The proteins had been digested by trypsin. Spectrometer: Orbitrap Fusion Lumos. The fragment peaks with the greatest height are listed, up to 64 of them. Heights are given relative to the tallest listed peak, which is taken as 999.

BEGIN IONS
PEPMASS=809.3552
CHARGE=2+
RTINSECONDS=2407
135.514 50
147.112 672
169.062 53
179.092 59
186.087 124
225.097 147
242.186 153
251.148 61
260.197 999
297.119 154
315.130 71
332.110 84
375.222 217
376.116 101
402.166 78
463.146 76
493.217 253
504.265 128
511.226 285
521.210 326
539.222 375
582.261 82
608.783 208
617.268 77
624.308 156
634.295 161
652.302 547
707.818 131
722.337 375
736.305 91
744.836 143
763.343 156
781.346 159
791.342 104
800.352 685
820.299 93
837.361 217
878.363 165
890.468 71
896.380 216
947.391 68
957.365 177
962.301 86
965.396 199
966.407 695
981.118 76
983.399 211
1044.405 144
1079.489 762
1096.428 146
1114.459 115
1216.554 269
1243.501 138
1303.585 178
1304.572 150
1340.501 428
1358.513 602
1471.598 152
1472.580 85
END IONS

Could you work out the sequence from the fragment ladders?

The precursor sits at m/z 809.3552 with charge 2+, so the neutral mass is 1616.696 Da.

For the y series, read from the C-terminus and start from water plus a proton (19.018):
y1 147.112: +128.094 = K
y2 260.197: +113.085 = L/I
y3 375.222: +115.025 = D
y4 504.265: +129.043 = E
y6 722.337: +218.072 = a gap that could be A + M(+15.99), or M + S
y7 837.361: +115.024 = D
y8 966.407: +129.046 = E
y9 1079.489: +113.082 = L/I
y10 1216.554: +137.065 = H
y11 1303.585: +87.031 = S
Last y ion to MH+: 314.12 = a gap that could be Q + W

We read the b series from the N-terminus, starting from a proton (1.007):
b 315.130: +314.123 = a gap that could be Q + W
b 402.166: +87.036 = S
b 539.222: +137.056 = H
b 652.302: +113.080 = L/I
b 781.346: +129.044 = E
b 896.380: +115.034 = D
b 983.399: +87.019 = S
b 1114.459: +131.060 = M
b 1243.501: +129.042 = E
b 1358.513: +115.012 = D
b 1471.598: +113.085 = L/I
Mass difference, last b ion to MH+ minus H2O: 128.09 = K

The steps fix [gap 314.123]SHLEDSMEDLK, where a mass stands for residues that they leave open. Mass does not tell L from I, so L stands for either.

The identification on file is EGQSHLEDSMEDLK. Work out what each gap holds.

EGQ weighs 314.123, for the gap of 314.123.
Its calculated mass is 1616.699 Da, and the precursor gives 1616.696.

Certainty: near certain
What each peak is: y2+ 260.20 | y9+ 1079.49 | y8+ 966.41 | parent-H2O++ 800.35 | y1+ 147.11 | b12+ 1358.51 | b6+ 652.30 | b12-H2O+ 1340.50 | y6+ 722.34 | b5+ 539.22 | b5-H2O+ 521.21 | a5+ 511.23 | y10+ 1216.55 | y3+ 375.22 | y7+ 837.36 | b8+ 896.38 | b9+ 983.40 | y10++ 608.78 | b9-H2O+ 965.40 | y11+ 1303.59 | b8-H2O+ 878.36 | b6-H2O+ 634.30 | b7+ 781.35 | a6+ 624.31 | b7-H2O+ 763.34 | b3-H2O+ 297.12 | y2-H2O+ 242.19 | b13+ 1471.60 | internal SH 225.10 | b10-H2O+ 1096.43 | y13++ 744.84 | b11+ 1243.50 | y12-NH3++ 707.82 | y4+ 504.27 | internal GQ 186.09 | b10+ 1114.46 | internal MED 376.12 | b13++ 736.31 | internal EDS 332.11 | b4+ 402.17 | internal EDSM 463.15 | b3+ 315.13 | internal HL 251.15 | b2-H2O+ 169.06